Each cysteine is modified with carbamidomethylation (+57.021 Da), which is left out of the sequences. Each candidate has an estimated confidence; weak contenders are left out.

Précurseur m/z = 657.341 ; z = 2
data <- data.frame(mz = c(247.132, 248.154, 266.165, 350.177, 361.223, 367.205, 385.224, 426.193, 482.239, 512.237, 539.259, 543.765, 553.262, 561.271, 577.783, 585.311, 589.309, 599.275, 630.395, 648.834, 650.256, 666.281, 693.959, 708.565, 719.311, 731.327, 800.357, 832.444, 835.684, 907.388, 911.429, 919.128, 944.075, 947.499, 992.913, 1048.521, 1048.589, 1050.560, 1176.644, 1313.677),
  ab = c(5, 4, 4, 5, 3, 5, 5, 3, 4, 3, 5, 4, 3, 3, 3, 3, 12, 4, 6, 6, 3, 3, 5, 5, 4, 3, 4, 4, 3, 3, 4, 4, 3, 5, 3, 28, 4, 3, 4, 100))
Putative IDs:
1) HKTDSDTQLIR [almost certain]
PTMs: none
Chemical formula: C54H92N18O20
Monoisotopic mass: 1312.6735 Da
Share of listed intensity explained: 61%
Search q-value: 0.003
Precursor neutral mass: 1312.667 Da
Order taken from the database: S5-D6, T7-R11
Interpreted peaks: 1313.677 (precursor), 1048.521 (y9), 630.395 (y5), 648.834 (precursor-NH3²⁺), 350.177 (b3-NH3), 367.205 (b3), 1176.644 (y10), 266.165 (b2), 832.444 (y7), 248.154 (b2-H2O), 482.239 (b4), 666.281 (b6-H2O)

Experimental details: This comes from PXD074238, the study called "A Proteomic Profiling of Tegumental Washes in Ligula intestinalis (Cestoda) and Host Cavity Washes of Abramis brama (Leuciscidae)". Washes in PBS with protease inhibitors; SDS lysis, TCEP reduction, chloroacetamide alkylation, S-Trap trypsin digestion; nano-LC on Aurora C18 column, 70-min gradient; timsTOF Pro positive-mode DDA-PASEF. Sample details: extract: PBS wash with protease inhibitors. Protease for the digest: trypsin. Acquisition was done on timsTOF Pro.